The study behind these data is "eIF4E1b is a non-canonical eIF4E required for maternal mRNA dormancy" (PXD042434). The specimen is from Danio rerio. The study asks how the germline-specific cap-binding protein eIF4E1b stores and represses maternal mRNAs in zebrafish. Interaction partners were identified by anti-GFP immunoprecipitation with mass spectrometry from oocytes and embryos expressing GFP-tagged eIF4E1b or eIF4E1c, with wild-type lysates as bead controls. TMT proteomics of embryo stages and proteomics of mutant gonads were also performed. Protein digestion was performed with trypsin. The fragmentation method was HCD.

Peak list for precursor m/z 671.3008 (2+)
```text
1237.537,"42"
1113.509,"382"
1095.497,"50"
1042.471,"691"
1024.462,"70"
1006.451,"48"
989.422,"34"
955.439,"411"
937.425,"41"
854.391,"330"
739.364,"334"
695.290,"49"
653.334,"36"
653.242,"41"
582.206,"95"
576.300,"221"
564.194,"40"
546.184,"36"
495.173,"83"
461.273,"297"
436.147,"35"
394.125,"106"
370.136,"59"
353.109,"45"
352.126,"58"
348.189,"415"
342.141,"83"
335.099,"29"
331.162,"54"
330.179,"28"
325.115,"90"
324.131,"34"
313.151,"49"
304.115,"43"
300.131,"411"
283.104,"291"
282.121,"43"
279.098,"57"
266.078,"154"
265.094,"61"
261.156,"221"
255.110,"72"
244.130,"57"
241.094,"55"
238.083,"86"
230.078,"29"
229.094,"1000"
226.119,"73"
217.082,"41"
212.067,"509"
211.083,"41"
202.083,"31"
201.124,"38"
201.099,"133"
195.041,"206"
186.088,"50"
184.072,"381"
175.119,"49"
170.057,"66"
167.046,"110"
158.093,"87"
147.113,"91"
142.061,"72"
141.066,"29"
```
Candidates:
#1 NNASTDYDLSNK 99%
Theoretical neutral mass: 1340.5844 Da
Precursor mass error: +1.9 ppm
Explained intensity: 79%
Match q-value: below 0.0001
From protein: Large ribosomal subunit protein uL3 (rpl3, Q6Q418)
Location: 301-312
What each peak is:
147.11	y1
158.09	int(NA-28)
184.07	int(SN-18)
186.09	int(NA)
201.10	a2
201.12	int(LS)
202.08	int(SN)
211.08	b2-18
212.07	b2-17
217.08	int(TD)
229.09	b2
244.13	y2-17
261.16	y2
279.10	int(DY)
282.12	b3-18
283.10	b3-17
300.13	b3
304.12	int(STD)
330.18	y3-18
331.16	y3-17
348.19	y3
370.14	b4-17
394.13	int(DYD)
461.27	y4
495.17	int(TDYD)
576.30	y5
739.36	y6
854.39	y7
937.43	y8-18
955.44	y8
1024.46	y9-18
1042.47	y9
1095.50	y10-18
1113.51	y10